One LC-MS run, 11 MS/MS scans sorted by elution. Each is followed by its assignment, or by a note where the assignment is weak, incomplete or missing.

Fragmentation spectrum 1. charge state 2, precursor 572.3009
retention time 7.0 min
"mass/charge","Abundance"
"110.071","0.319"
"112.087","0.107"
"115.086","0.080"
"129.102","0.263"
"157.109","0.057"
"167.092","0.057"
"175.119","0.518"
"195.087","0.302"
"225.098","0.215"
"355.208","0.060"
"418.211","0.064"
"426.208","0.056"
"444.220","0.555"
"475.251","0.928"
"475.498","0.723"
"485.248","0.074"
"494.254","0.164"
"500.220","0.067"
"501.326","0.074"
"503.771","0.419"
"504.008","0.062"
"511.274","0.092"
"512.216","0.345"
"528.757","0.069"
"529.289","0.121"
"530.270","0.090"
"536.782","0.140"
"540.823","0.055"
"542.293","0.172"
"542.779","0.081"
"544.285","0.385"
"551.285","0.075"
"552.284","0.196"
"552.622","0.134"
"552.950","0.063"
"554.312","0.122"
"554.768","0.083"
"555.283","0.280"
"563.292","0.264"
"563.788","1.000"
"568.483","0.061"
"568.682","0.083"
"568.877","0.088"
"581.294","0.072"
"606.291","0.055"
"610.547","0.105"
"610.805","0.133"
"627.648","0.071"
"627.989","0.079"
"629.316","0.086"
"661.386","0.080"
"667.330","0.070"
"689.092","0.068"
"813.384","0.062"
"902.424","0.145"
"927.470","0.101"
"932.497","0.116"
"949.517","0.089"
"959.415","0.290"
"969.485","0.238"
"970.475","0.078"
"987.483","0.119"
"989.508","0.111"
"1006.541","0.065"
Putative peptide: HGPC[Propionamide]PLHRR
Confidence in the match: 45%
Neutral mass: 1142.587 Da
Peak identities:
  110.07 Imm-H
  112.09 Imm-R-NH3
  157.11 y1-H2O
  167.09 a2
  175.12 y1
  195.09 b2
  485.25 b8²⁺
  503.77 y8²⁺
  563.29 prec-H2O²⁺
  563.79 prec-NH3²⁺
  661.39 y5-NH3
  813.38 b7
  932.50 y7-NH3
  949.52 y7
  969.49 b8
  989.51 y8-NH3
  1006.54 y8

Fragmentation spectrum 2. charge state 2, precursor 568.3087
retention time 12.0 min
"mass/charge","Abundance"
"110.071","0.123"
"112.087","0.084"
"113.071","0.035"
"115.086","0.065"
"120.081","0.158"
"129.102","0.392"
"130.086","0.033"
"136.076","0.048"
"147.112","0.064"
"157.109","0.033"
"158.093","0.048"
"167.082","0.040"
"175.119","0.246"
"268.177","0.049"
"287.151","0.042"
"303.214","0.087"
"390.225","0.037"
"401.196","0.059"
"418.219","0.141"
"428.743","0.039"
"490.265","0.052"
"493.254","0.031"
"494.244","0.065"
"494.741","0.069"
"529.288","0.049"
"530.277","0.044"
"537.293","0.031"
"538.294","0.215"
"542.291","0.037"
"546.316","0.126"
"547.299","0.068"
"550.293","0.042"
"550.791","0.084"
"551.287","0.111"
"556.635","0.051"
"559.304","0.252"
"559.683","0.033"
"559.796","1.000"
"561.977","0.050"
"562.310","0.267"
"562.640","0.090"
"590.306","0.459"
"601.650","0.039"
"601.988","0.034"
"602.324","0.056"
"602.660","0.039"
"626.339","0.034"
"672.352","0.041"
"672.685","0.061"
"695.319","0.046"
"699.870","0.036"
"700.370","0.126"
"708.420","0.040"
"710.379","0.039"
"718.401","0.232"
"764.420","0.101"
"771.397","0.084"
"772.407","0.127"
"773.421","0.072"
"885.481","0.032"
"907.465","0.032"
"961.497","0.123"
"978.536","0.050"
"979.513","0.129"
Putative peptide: GGFRKPGFGGR
Confidence in the match: 65%
Neutral mass: 1134.603 Da
Peak identities:
  112.09 Imm-R-NH3
  120.08 Imm-F
  157.11 y1-H2O
  158.09 y1-NH3
  175.12 y1
  390.23 a4
  401.20 b4-NH3
  418.22 b4
  493.25 y5
  529.29 b5-NH3
  546.32 b5
  559.30 prec-H2O²⁺
  559.80 prec-NH3²⁺
  590.31 y6
  626.34 b6-NH3
  718.40 y7
  961.50 b10

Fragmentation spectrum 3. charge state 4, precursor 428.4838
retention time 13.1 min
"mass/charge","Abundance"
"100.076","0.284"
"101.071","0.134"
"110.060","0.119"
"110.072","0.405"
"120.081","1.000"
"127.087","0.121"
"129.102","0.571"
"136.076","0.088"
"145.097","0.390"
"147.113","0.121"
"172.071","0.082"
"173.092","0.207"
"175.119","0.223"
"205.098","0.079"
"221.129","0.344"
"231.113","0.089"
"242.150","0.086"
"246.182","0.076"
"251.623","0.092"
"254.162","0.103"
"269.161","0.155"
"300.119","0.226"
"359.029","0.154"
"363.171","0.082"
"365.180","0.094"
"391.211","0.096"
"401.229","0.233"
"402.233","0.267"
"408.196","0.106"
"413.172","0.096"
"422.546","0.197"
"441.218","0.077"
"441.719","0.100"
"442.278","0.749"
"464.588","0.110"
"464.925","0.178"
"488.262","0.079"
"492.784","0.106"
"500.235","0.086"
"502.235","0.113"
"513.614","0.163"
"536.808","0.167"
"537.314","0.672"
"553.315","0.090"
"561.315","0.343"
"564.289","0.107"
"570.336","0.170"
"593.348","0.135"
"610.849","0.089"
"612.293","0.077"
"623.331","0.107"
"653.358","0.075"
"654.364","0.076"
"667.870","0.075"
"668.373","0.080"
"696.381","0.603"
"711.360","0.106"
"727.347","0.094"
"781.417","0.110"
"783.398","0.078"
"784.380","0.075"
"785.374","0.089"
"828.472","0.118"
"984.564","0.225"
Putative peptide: ATFGNVHGVYKPGHVK
Confidence in the match: 99%
Elemental formula: C79H119N23O20
Neutral mass: 1709.906 Da
Peak identities:
  110.07 Imm-H
  120.08 Imm-F
  129.10 y1-H2O
  136.08 Imm-Y
  145.10 a2
  147.11 y1
  172.07 int. GN
  173.09 b2
  205.10 int. FG
  246.18 y2
  269.16 y5²⁺
  391.21 int. PGHV
  464.59 y13³⁺
  464.93 y13³⁺ isotope
  492.78 y9²⁺
  513.61 y14³⁺
  537.31 y5
  561.32 y10²⁺
  610.85 y11²⁺
  667.87 y12²⁺
  668.37 y12²⁺ isotope
  696.38 y13²⁺
  727.35 b7
  784.38 b8
  828.47 y7
  984.56 y9

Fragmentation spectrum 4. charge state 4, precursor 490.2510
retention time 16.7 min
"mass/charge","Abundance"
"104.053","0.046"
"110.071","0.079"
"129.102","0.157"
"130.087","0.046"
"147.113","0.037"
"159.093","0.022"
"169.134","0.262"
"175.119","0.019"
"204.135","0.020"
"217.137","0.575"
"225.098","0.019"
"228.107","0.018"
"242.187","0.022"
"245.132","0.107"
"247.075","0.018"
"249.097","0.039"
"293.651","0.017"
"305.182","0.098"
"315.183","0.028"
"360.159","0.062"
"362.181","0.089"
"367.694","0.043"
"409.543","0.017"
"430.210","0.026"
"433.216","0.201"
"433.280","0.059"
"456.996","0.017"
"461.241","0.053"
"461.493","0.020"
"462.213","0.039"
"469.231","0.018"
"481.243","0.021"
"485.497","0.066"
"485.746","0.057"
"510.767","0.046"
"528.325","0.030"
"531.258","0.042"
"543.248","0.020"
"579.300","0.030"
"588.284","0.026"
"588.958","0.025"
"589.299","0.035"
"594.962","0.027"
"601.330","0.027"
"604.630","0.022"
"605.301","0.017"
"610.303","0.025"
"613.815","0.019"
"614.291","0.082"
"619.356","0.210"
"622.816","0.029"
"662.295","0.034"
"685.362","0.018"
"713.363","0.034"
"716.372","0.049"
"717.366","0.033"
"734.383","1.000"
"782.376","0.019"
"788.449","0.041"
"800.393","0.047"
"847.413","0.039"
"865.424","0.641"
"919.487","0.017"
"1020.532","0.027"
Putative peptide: DGDRVAVSHTMSLRPGMK with an M+1 precursor
Confidence in the match: 90%
Elemental formula: C80H137N27O26S2
Neutral mass: 1956.975 Da (M+1 peak)
Peak identities:
  104.05 Imm-M
  110.07 Imm-H
  129.10 y1-H2O
  130.09 y1-NH3
  147.11 y1
  461.24 y17⁴⁺
  461.49 y17⁴⁺ isotope
  469.23 b9²⁺
  485.50 prec-H2O⁴⁺
  485.75 prec-NH3⁴⁺
  510.77 y9²⁺
  543.25 b5
  579.30 y10²⁺
  613.82 y11-H2O²⁺
  614.29 b6
  622.82 y11²⁺
  685.36 a7
  713.36 b7
  782.38 b8-H2O
  788.45 y7
  800.39 b8
  919.49 y8
  1020.53 y9

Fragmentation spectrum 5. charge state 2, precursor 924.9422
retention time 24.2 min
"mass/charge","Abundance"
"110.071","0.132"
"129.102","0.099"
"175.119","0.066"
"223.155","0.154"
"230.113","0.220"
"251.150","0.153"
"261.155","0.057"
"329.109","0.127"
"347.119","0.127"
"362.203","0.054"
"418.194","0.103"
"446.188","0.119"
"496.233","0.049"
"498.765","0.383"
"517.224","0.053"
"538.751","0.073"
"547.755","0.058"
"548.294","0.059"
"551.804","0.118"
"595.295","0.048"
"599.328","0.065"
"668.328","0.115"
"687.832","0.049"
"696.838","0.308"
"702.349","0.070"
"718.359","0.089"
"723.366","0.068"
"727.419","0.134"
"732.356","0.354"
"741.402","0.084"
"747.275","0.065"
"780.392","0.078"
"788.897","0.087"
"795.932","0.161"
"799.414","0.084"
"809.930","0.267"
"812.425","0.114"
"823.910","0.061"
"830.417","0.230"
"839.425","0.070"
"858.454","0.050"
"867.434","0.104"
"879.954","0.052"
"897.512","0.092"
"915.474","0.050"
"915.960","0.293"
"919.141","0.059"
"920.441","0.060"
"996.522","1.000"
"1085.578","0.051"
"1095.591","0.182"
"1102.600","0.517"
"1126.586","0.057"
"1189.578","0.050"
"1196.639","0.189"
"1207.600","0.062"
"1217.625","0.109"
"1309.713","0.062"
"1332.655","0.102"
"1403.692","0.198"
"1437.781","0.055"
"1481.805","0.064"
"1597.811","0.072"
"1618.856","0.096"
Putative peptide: DSSGVADDPSLRTWTNK
Confidence in the match: 99%
Elemental formula: C77H121N23O30
Neutral mass: 1847.870 Da
Peak identities:
  129.10 y1-H2O
  261.16 y2
  329.11 b4-H2O
  347.12 b4
  362.20 y3
  418.19 a5
  446.19 b5
  517.22 b6
  551.80 y9²⁺
  702.35 y12²⁺
  741.40 int. PSLRTW
  747.28 b8
  780.39 y14²⁺
  823.91 y15²⁺
  867.43 y16²⁺
  1085.58 y9-NH3
  1102.60 y9
  1217.63 y10
  1332.66 y11
  1403.69 y12

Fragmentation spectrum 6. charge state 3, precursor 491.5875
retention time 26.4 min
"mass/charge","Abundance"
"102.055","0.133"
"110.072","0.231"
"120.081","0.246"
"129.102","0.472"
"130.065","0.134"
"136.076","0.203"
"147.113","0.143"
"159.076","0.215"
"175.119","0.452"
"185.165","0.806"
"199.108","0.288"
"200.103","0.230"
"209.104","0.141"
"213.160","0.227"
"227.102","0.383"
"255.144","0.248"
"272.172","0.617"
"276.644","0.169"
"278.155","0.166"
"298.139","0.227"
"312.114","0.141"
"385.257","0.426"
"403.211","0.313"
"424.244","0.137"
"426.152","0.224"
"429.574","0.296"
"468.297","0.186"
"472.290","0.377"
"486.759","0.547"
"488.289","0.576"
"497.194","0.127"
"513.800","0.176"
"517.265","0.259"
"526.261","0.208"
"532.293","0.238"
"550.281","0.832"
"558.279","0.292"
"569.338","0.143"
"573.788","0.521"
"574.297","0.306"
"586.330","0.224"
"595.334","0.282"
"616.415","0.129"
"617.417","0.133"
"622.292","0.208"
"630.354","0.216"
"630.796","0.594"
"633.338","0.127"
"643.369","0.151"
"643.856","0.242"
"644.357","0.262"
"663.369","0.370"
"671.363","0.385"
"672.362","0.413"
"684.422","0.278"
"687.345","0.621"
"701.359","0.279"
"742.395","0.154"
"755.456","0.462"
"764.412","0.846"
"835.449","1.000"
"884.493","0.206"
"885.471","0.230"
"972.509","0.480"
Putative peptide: VLNC[Propionamide]HATIFMPR
Confidence in the match: 75%
Neutral mass: 1471.741 Da
Peak identities:
  110.07 Imm-H
  120.08 Imm-F
  175.12 y1
  185.17 a2
  209.10 int. HA
  213.16 b2
  255.14 y2-NH3
  272.17 y2
  312.11 int. C[Propionamide]H
  403.21 y3
  426.15 int. NC[Propionamide]H
  486.76 y8²⁺
  497.19 int. NC[Propionamide]HA
  550.28 y4
  622.29 y10-NH3²⁺
  663.37 y5
  687.35 y11²⁺
  764.41 y6
  835.45 y7
  972.51 y8

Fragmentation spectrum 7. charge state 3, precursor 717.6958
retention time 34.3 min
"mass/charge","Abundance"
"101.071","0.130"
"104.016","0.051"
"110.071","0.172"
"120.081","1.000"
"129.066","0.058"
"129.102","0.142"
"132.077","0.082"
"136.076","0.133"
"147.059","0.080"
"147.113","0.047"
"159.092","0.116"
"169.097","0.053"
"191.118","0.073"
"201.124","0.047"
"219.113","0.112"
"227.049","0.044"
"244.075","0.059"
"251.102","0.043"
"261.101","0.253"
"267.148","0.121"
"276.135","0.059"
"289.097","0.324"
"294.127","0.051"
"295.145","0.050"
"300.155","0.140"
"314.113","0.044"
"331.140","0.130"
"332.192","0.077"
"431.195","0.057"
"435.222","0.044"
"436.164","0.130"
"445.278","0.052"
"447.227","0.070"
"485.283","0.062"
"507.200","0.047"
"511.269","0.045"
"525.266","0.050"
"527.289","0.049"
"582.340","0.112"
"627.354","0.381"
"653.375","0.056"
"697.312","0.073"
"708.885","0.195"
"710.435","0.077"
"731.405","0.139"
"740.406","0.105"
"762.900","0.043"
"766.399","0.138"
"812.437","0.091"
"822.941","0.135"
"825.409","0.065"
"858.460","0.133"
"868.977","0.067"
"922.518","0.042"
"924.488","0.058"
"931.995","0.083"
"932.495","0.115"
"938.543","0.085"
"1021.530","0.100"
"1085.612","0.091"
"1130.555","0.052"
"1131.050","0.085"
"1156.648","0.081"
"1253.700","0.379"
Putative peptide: NC[Propionamide]FALDYPAFDIKHLGQK
Confidence in the match: 75%
Neutral mass: 2150.066 Da
Peak identities:
  101.07 Imm-Q
  110.07 Imm-H
  120.08 Imm-F
  129.10 y1-H2O
  136.08 Imm-Y
  147.11 y1
  169.10 int. PA
  191.12 int. FA-CO
  219.11 int. FA
  261.10 a2
  289.10 b2
  300.16 int. ALD
  332.19 y3
  431.20 int. PAFD
  436.16 b3
  445.28 y4
  447.23 int. FALD
  507.20 b4
  582.34 y5
  627.35 y11²⁺
  708.89 y12²⁺
  710.44 y6
  766.40 y13²⁺
  822.94 y14²⁺
  858.46 y15²⁺
  932.00 y16²⁺
  932.50 y16²⁺ isotope
  938.54 y8
  1085.61 y9
  1156.65 y10
  1253.70 y11

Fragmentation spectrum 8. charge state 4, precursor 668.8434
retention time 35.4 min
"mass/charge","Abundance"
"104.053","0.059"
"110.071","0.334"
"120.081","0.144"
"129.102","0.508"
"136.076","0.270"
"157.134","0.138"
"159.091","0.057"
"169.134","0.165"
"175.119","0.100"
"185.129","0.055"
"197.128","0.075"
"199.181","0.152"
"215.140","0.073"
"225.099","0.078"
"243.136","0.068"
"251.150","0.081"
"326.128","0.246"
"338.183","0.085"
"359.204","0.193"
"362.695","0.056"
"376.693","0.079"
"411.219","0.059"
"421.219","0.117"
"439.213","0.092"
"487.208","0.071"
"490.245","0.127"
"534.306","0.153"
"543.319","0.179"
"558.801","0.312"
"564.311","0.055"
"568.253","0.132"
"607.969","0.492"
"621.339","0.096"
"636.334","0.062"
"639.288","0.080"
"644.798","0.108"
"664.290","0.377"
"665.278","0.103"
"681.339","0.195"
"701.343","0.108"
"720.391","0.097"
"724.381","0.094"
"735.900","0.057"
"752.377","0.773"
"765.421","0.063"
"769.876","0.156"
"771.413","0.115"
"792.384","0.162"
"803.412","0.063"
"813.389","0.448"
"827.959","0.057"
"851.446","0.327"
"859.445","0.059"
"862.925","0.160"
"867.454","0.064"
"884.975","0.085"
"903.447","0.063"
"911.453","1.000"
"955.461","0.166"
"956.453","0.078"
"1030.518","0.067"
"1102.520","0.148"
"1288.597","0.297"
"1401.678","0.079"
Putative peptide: MGHIELAVPVSHIWFYKC[Propionamide]MPSR
Confidence in the match: 90%
Elemental formula: C123H186N32O29S3
Neutral mass: 2671.344 Da
Peak identities:
  104.05 Imm-M
  110.07 Imm-H
  120.08 Imm-F
  136.08 Imm-Y
  157.13 int. LA-CO
  159.09 Imm-W
  169.13 int. VP-CO
  175.12 y1
  185.13 int. LA
  197.13 int. VP
  215.14 int. IE-CO
  225.10 int. SH
  243.14 int. IE
  251.15 int. HI
  326.13 b3
  338.18 int. SHI
  359.20 y3
  376.69 b7²⁺
  411.22 a4
  421.22 int. PVSH
  439.21 b4
  490.25 y4
  534.31 int. PVSHI
  558.80 b11-H2O²⁺
  568.25 b5
  607.97 y14³⁺
  636.33 b12²⁺
  644.80 y9²⁺
  664.29 y5
  681.34 b6
  701.34 y10²⁺
  724.38 a7
  752.38 b7
  769.88 y11²⁺
  792.38 y6
  813.39 y12²⁺
  851.45 b8
  859.45 b15²⁺
  862.93 y13²⁺
  911.45 y14²⁺
  1102.52 y8
  1288.60 y9
  1401.68 y10

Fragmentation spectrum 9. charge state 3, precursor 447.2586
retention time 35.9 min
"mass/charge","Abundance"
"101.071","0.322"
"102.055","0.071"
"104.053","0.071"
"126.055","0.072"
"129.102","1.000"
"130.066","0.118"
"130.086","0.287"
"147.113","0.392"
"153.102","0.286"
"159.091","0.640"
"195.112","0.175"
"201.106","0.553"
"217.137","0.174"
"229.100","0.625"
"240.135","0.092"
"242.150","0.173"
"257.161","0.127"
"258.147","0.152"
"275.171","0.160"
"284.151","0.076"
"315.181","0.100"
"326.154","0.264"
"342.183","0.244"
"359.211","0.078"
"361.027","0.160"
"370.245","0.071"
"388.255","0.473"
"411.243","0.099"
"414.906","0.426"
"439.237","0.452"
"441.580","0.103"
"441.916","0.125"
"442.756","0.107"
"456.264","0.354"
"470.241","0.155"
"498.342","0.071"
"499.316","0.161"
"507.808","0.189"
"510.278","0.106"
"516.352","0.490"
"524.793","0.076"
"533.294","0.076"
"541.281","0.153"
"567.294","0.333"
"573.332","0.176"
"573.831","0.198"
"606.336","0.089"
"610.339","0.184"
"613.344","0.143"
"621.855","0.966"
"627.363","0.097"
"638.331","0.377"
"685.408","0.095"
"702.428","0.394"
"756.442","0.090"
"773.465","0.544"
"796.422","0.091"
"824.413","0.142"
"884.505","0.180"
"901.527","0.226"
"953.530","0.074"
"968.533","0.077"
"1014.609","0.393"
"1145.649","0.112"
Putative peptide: PPMLQAWKLQK
Confidence in the match: 99%
Elemental formula: C63H102N16O14S
Neutral mass: 1338.754 Da
Peak identities:
  101.07 Imm-Q
  104.05 Imm-M
  129.10 y1-H2O
  130.09 y1-NH3
  147.11 y1
  159.09 Imm-W
  195.11 b2
  201.11 int. PM-CO
  229.10 int. PM
  242.15 int. LQ
  257.16 y2-H2O
  258.15 y2-NH3
  275.17 y2
  315.18 int. WK
  326.15 b3
  342.18 int. PML
  370.25 y3-H2O
  388.26 y3
  411.24 a4
  414.91 y10³⁺
  439.24 b4
  441.58 prec-NH3³⁺
  441.92 prec-NH3³⁺ isotope
  442.76 y7-NH3²⁺
  470.24 int. PMLQ
  498.34 y4-H2O
  507.81 y8²⁺
  516.35 y4
  533.29 b9²⁺
  541.28 int. PMLQA
  567.29 b5
  573.33 y9²⁺
  573.83 y9²⁺ isotope
  610.34 a6
  613.34 y10-NH3²⁺
  621.86 y10²⁺
  638.33 b6
  685.41 y5-NH3
  702.43 y5
  756.44 y6-NH3
  773.47 y6
  796.42 a7
  824.41 b7
  884.51 y7-NH3
  901.53 y7
  1014.61 y8
  1145.65 y9

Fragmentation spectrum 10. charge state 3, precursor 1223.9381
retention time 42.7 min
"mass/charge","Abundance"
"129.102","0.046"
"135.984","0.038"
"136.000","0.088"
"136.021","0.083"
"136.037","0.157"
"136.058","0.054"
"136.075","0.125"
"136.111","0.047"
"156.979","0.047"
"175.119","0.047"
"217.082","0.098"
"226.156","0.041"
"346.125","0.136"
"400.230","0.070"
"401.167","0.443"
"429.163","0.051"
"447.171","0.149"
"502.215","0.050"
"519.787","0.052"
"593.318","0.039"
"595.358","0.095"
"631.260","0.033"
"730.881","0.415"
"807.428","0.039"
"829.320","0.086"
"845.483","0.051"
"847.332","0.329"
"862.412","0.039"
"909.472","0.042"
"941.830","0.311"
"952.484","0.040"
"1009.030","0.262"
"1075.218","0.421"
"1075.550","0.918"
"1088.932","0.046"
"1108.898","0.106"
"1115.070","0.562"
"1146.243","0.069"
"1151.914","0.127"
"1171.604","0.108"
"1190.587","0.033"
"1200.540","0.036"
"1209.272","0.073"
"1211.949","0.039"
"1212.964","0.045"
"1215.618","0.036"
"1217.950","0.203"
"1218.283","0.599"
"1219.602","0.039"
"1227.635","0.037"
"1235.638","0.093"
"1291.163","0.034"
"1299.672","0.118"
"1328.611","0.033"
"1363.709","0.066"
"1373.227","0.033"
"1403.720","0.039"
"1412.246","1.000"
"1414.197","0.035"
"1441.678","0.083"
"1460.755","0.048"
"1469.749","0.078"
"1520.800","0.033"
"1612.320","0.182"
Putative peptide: TDETPSTDPKQQIPDLSGLADFQFGPAWARPGAR
Confidence in the match: 99%
Elemental formula: C162H245N45O53
Neutral mass: 3668.792 Da
Peak identities:
  175.12 y1
  217.08 b2
  226.16 int. PK
  346.13 b3
  400.23 y4
  401.17 int. PSTD
  429.16 b4-H2O
  447.17 b4
  519.79 y10²⁺
  593.32 y11²⁺
  595.36 int. PKQQI
  631.26 b6
  730.88 y13²⁺
  829.32 b8-H2O
  847.33 b8
  952.48 y18²⁺
  1009.03 y19²⁺
  1108.90 y31³⁺
  1115.07 y21²⁺
  1151.91 y32³⁺
  1171.60 y22²⁺
  1200.54 b11
  1217.95 prec-H2O³⁺
  1218.28 prec-H2O³⁺ isotope
  1235.64 y23²⁺
  1291.16 y24-NH3²⁺
  1299.67 y24²⁺
  1328.61 b12
  1363.71 y25²⁺
  1403.72 y26-NH3²⁺
  1412.25 y26²⁺
  1441.68 b13
  1460.76 y13
  1469.75 y27²⁺
  1612.32 y30²⁺

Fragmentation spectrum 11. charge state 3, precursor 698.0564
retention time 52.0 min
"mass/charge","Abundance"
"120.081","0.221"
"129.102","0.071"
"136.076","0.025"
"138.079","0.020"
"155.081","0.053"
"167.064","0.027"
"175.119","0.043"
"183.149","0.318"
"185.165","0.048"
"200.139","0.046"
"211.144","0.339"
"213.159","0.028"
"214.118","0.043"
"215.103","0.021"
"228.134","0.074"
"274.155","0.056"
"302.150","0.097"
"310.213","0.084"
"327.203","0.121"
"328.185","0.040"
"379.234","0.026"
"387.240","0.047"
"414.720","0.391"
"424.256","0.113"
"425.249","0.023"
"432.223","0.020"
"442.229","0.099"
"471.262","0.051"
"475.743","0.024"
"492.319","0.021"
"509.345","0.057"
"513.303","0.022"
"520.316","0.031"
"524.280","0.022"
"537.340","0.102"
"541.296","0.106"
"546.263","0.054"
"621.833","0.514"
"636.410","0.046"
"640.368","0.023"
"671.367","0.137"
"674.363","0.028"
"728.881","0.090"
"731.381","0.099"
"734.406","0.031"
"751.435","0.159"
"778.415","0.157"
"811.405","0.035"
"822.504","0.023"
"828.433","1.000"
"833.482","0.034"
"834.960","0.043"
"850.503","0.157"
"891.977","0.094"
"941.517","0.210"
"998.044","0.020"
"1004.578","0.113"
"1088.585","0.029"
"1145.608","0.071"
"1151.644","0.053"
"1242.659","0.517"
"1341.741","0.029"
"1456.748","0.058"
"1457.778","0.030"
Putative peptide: PLVNLVDVPGFLPGKNQER
Confidence in the match: 99%
Elemental formula: C95H154N26O27
Neutral mass: 2091.147 Da
Peak identities:
  120.08 Imm-F
  155.08 int. PG
  175.12 y1
  183.15 a2
  185.17 int. LV-CO
  200.14 int. NL-CO
  211.14 b2
  213.16 int. LV
  214.12 int. VN
  215.10 int. VD
  228.13 int. NL
  302.15 int. PGF
  310.21 b3
  327.20 int. LVN
  328.19 int. LVD
  414.72 y7²⁺
  424.26 b4
  432.22 y3
  442.23 int. NLVD
  471.26 y8²⁺
  509.35 a5
  520.32 b5-NH3
  537.34 b5
  546.26 y4
  621.83 y11²⁺
  636.41 b6
  671.37 y12²⁺
  674.36 y5
  728.88 y13²⁺
  731.38 y6
  734.41 b7-NH3
  751.44 b7
  778.42 y14²⁺
  811.41 y7-NH3
  822.50 a8
  828.43 y7
  833.48 b8-NH3
  834.96 y15²⁺
  850.50 b8
  891.98 y16²⁺
  941.52 y8
  1004.58 b10
  1088.59 y9
  1145.61 y10
  1151.64 b11
  1242.66 y11
  1456.75 y13

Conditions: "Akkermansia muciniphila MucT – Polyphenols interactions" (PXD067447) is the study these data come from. Material from Akkermansia muciniphila ATCC BAA-835 was analysed. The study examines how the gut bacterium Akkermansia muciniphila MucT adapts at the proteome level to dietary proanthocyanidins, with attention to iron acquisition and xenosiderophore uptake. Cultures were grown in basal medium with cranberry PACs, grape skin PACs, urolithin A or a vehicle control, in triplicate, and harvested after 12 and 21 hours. Sample details: strain: MucT (ATCC BAA-835); material: cells; medium: basal medium; treatment: vehicle control; time: 12 h. Enzyme: trypsin. The fragmentation method was HCD, and the measurements were made on Orbitrap Exploris 480.